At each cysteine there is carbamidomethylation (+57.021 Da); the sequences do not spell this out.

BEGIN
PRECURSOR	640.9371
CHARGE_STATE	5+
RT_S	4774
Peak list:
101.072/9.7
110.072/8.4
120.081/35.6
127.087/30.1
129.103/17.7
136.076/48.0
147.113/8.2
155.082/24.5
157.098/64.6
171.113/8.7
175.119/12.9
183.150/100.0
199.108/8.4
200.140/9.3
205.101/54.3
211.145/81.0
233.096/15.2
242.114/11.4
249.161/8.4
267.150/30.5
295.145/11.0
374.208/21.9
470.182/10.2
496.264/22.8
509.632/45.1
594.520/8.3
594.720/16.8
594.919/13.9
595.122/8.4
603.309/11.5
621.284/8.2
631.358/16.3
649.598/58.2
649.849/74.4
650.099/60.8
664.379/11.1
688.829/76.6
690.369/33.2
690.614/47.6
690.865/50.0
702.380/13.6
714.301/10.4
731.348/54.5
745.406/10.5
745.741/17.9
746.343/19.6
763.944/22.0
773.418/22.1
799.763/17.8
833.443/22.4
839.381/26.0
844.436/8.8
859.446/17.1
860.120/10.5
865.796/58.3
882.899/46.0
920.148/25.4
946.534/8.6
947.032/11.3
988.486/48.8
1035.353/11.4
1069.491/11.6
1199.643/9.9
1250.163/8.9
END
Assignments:
147.113	y1 +K
763.944	y13^2
509.632	y13^3
946.534	y16^2 +HLD
631.358	y16^3
664.379	y17^3 +V
745.406	y19^3 +NE
799.763	y20^3 +Y
833.443	y21^3 +T
865.796	y22^3 +P
920.148	y23^3 +Y
594.520	y25^5 +PI
233.096	b2 +TM
129.103	y1-18
205.101	a2
374.208	internal-PIY
110.072	immonium H
120.081	immonium F
136.076	immonium Y
594.720	y25^5 13C
594.919	y25^5 13C2
595.122	y25^5 13C3
745.741	y19^3 13C
947.032	y16^2 13C
Peptide: TMPIYPTYNEVHLDERPFLRPNIISGK
Match probability: 90%
Precursor mass error: +0.1 ppm; Cleavages seen: 10 of 26; Protein: NFX1-type zinc finger-containing protein 1 (ZNFX1, Q9P2E3); Protein positions: 335-361; Species: Homo sapiens; Measured neutral mass: 3199.649 Da

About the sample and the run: Taxon: Homo sapiens. Conditions of this sample: material: bladder tissue; method: LC-MS/MS, Q Exactive HF. Digestion protease: trypsin. Precursors were fragmented using HCD.